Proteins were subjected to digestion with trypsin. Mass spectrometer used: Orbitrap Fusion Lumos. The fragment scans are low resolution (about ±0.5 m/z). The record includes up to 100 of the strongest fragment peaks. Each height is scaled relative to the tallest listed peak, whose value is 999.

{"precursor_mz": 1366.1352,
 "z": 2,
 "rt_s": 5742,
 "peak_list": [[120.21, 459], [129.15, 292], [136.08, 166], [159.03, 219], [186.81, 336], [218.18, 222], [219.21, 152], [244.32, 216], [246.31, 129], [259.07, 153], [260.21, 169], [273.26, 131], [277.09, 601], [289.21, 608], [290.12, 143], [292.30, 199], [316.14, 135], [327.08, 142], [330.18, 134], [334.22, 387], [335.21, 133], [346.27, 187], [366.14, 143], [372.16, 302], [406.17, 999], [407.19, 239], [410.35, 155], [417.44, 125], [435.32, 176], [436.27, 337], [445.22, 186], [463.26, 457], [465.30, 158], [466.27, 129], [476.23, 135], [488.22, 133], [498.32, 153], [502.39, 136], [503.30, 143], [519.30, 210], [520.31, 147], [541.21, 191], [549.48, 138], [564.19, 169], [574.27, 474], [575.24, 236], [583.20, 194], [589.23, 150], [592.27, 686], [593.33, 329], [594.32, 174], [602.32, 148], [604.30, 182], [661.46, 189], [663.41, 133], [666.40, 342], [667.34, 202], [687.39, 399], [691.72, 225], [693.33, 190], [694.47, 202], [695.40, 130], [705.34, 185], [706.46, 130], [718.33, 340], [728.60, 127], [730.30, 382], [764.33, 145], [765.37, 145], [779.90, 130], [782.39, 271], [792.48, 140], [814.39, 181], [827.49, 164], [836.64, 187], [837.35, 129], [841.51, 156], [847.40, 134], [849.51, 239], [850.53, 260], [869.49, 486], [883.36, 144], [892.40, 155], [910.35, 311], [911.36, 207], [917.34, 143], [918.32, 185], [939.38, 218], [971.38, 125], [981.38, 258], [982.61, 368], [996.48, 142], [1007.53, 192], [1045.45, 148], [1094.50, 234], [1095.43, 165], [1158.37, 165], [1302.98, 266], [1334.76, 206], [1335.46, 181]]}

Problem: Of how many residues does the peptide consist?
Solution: 24 amino acid residues.

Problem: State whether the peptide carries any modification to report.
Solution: Yes, report oxidation on M19 and oxidation on M21.

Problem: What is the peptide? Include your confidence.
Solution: SVFEELSGFPEHTILAEDM[+15.9949]FM[+15.9949]AAK
Confidence: 99%
Other candidates: nothing close

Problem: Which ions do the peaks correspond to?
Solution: 218.18 y2 | 289.21 y3 | 436.27 y4 | 583.20 y5 | 730.30 y6 | 1045.45 y9 | 334.22 b3 | 463.26 b4 | 592.27 b5 | 705.34 b6 | 792.48 b7 | 849.51 b8 | 996.48 b9 | 129.15 y1-H2O | 316.14 b3-H2O | 445.22 b4-H2O | 574.27 b5-H2O | 435.32 a4 | 764.33 a7 | 120.21 imm(F) | 575.24 b5-H2O+i | 593.33 b5+i